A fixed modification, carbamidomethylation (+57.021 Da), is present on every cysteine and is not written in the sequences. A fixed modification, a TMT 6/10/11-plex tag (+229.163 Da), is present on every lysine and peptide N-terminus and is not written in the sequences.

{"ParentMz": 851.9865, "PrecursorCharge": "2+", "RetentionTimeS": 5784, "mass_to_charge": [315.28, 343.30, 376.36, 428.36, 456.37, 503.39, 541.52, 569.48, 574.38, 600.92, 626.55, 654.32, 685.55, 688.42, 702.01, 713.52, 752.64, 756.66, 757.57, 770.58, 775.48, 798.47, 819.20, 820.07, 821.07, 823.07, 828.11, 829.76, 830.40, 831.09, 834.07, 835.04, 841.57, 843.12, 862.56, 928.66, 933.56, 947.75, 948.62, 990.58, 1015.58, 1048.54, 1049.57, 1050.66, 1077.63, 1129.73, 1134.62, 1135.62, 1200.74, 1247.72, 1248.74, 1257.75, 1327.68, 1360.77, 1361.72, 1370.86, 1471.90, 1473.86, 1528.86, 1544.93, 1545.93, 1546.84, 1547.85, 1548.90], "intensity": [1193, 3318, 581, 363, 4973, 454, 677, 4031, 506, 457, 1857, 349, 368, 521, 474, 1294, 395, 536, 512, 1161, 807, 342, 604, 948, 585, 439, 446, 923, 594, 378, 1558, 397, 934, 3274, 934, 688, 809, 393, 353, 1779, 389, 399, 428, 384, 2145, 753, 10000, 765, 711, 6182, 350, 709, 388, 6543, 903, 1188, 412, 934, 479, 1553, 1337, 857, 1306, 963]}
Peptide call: ILLGSGASSNAGLTGR
Estimated confidence: confident
Could also be: none
Modified residues: only the fixed ones
Formula: C69[13C]4H128N21[15N]O24
Explained intensity: 76%
Protein: Tripartite motif-containing protein 46 (TRIM46, Q7Z4K8)
Residues: 661-676
Taxon: Homo sapiens
Neutral mass: 1701.958 Da
Residues whose order the peaks leave open: none
Interpreted peaks: [(315.28, "a1 or y3-H2O"), (343.30, "b1"), (456.37, "b2"), (503.39, "y5"), (541.52, "a3"), (569.48, "b3"), (574.38, "y6"), (626.55, "b4"), (685.55, "a5"), (688.42, "y7"), (713.52, "b5"), (752.64, "b6-H2O"), (770.58, "b6"), (775.48, "y8"), (841.57, "b7"), (843.12, "precursor-H2O 2+"), (862.56, "y9"), (928.66, "b8"), (933.56, "y10"), (990.58, "y11"), (1015.58, "b9"), (1077.63, "y12"), (1129.73, "b10"), (1134.62, "y13"), (1135.62, "y13 isotope"), (1200.74, "b11"), (1247.72, "y14"), (1248.74, "y14 isotope"), (1257.75, "b12"), (1360.77, "y15"), (1361.72, "y15 isotope"), (1370.86, "b13"), (1471.90, "b14"), (1528.86, "b15")]

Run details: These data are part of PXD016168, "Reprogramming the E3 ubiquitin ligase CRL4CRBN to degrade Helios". The sample was prepared from Homo sapiens. Recorded for this sample: run type: fraction series; strain: Jurkat; material: cells; health: T-cell acute lymphoblastic leukemia cell line; time: 4 hours; tmt channels: vehicle (DMSO) x3, ALV1 1 µM, ALV2 1 µM; fraction: 14. Enzyme: trypsin. Spectra were recorded on Orbitrap Fusion Lumos using CID fragmentation. MS2 resolution: low (0.5 m/z tolerance).